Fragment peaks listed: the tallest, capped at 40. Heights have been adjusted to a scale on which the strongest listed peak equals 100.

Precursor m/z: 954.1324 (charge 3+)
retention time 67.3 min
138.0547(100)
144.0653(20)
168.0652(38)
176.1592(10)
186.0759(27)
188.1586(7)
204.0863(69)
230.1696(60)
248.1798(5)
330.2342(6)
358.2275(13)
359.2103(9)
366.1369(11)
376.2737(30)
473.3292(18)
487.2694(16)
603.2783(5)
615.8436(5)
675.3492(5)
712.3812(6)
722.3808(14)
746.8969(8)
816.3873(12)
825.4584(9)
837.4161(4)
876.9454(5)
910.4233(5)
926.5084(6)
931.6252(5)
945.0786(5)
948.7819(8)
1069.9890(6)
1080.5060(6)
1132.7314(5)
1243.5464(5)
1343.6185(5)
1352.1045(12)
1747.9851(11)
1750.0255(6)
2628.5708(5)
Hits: {"[TMT6plex]-QVEDDGK[TMT6plex]YVC[Carbamidomethyl]QAGDDSSGDK[TMT6plex]": "90%"}
Mods: a TMT 6/10/11-plex tag on the N-terminus, a TMT 6/10/11-plex tag on K7, carbamidomethylation on C10 and a TMT 6/10/11-plex tag on K20
Error: -1.7 ppm
Intensity explained: 28%
Backbone bonds with an ion: 8 of 19
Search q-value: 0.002
From protein: Polymeric immunoglobulin receptor (PIGR, A0A9L0T780)
Measured neutral mass: 2859.375 Da
Peptide ends: one end was not made by the enzyme
Residues the ladder does not order: V2-D5, G6-K7, Y8-V9, C10-Q11, A12-D14, S16-D19
Annotation:
whole tag 230.1696
a1 330.2342
b1 358.2275
y1 376.2737
b7 2+ 615.8436
y5 722.3808
b9 2+ 746.8969
b5 816.3873
y6 837.4161
b15 2+ 1069.9890
y9 1080.5060
y19-NH3 2+ 1243.5464

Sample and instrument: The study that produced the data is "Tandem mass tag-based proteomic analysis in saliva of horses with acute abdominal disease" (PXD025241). Species sampled: Equus caballus. Recorded for this sample: material: saliva; mixed conditions: acute abdominal disease and healthy horses with pooled internal standard. Enzyme used for proteolysis: trypsin. Tandem mass spectra were obtained on Q Exactive Plus.